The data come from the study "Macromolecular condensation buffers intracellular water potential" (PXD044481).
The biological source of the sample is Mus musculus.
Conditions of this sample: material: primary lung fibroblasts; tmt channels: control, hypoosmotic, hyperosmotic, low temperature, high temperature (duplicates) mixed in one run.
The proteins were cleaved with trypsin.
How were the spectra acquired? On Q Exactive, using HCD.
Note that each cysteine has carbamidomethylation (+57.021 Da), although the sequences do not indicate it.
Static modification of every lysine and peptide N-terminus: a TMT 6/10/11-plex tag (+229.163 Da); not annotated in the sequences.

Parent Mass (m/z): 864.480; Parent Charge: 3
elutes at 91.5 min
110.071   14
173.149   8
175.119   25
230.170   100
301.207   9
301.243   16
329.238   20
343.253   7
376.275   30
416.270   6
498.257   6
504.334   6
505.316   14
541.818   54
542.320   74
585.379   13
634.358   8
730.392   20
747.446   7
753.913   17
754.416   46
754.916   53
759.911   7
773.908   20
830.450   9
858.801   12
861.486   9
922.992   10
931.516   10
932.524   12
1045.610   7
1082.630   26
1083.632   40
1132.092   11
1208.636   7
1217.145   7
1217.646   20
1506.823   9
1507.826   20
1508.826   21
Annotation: 376.275 y1 +K | 505.316 y2 +E | 634.358 y3 +E | 747.446 y4 +L | 861.486 y5 +N | 932.524 y6 +A | 1045.610 y7 +I | 931.516 y12^2+ | 1132.092 y16^2+ | 329.238 b1 +V | 416.270 b2 +S | 730.392 b5 +QAD | 773.908 b10^2+ | 830.450 b11^2+ +I | 922.992 b13^2+ +AN | 301.243 a1 | 858.801 p-17^3+ | 230.170 whole tag
Best candidate: VSQADESNKEIANLEEK
P(correct): 90%
Mods: only the fixed ones; Calculated mass: 2590.4059 Da; Matched intensity: 40%; Bond coverage: 10 of 16; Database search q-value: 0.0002; Protein match: Biorientation of chromosomes in cell division protein 1-like 1 (Bod1l, E9Q6J5); Species: Mus musculus